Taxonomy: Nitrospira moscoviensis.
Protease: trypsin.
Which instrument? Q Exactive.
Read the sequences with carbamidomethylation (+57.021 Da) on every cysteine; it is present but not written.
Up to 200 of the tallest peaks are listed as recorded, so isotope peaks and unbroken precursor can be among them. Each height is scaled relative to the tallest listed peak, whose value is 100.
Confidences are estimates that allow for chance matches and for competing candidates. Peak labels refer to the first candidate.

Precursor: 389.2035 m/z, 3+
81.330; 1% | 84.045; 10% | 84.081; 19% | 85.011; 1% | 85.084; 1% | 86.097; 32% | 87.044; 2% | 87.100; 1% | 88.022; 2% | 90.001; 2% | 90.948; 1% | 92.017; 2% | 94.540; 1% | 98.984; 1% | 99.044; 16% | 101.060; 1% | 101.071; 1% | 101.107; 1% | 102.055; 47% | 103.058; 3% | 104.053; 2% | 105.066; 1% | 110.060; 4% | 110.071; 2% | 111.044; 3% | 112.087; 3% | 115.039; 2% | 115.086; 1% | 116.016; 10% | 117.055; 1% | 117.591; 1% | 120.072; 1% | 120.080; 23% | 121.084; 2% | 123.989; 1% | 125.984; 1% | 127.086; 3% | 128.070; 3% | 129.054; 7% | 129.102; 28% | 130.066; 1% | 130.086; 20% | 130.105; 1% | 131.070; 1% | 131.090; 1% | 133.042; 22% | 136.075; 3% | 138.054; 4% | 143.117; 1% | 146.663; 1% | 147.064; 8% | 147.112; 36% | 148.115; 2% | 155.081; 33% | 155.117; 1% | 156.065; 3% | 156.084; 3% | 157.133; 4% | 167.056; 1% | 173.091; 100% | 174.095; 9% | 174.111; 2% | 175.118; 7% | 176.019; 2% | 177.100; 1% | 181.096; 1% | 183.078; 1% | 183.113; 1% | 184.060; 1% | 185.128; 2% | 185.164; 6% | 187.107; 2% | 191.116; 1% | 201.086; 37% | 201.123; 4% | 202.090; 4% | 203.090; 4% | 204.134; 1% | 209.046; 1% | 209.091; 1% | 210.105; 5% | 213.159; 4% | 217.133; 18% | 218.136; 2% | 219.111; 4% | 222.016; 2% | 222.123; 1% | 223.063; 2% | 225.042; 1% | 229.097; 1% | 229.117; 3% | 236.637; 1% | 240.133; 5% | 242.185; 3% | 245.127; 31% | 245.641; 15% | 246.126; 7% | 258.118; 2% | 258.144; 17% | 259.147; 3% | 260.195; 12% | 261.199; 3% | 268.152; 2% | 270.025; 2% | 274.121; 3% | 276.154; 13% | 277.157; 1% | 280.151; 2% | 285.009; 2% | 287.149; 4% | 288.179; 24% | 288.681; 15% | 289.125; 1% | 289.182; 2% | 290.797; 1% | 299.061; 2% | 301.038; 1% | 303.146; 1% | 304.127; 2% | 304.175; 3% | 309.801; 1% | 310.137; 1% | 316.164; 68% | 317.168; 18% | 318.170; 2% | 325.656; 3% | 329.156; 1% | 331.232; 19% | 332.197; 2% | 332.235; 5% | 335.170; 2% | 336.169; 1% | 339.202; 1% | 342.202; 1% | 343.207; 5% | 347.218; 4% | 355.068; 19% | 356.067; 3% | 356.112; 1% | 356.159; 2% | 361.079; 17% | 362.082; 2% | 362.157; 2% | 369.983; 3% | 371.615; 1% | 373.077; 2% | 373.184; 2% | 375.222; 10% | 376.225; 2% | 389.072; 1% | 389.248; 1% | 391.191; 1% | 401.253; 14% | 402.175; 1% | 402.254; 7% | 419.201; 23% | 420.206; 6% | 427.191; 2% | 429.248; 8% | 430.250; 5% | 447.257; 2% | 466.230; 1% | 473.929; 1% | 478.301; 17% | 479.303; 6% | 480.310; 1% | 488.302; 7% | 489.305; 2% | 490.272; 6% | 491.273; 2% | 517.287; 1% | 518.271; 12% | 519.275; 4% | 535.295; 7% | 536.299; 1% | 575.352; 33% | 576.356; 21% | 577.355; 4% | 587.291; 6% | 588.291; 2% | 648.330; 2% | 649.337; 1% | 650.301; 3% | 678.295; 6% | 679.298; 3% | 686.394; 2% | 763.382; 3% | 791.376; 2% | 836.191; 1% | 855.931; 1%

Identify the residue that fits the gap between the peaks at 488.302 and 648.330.
The difference is 160.028, which corresponds to cysteine (C) with carbamidomethylation, residue mass 160.031.

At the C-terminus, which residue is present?
K, that is, lysine.

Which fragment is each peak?
| m/z | ion |
|---|---|
| 147.112 | y1 |
| 276.154 | y2 |
| 375.222 | y3 |
| 488.302 | y4 |
| 648.330 | y5 |
| 304.175 | b2 |
| 419.201 | b3 |
| 210.105 | b3^2 |
| 518.271 | b4 |
| 678.295 | b5 |
| 791.376 | b6 |
| 129.102 | y1-18 |
| 130.086 | y1-17 |
| 258.144 | y2-18 |
| 130.066 | y2-17^2 |
| 316.164 | y5-17^2 |
| 287.149 | b2-17 |
| 402.175 | b3-17 |
| 490.272 | a4 |
| 650.301 | a5 |
| 342.202 | internal LVE |
| 84.045 | immonium E-18 |
| 84.081 | immonium K-17 |
| 86.097 | immonium L/I |
| 101.107 | immonium K |
| 102.055 | immonium E |
| 112.087 | immonium R-17 |
| 120.080 | immonium F |
| 133.042 | immonium C(cam) |
| 85.084 | immonium K-17 iso1 |
| 87.100 | immonium L/I iso1 |
| 103.058 | immonium E iso1 |
| 121.084 | immonium F iso1 |
| 130.105 | y1-18 iso1 |
| 131.090 | y1-17 iso1 |
| 148.115 | y1 iso1 |
| 259.147 | y2-18 iso1 |
| 277.157 | y2 iso1 |
| 376.225 | y3 iso1 |
| 420.206 | b3 iso1 |
| 489.305 | y4 iso1 |
| 491.273 | a4 iso1 |
| 519.275 | b4 iso1 |
| 649.337 | y5 iso1 |
| 679.298 | b5 iso1 |

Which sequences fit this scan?
* FRDVCLVEK, 99%

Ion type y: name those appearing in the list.
y1, y2, y3, y4 and y5.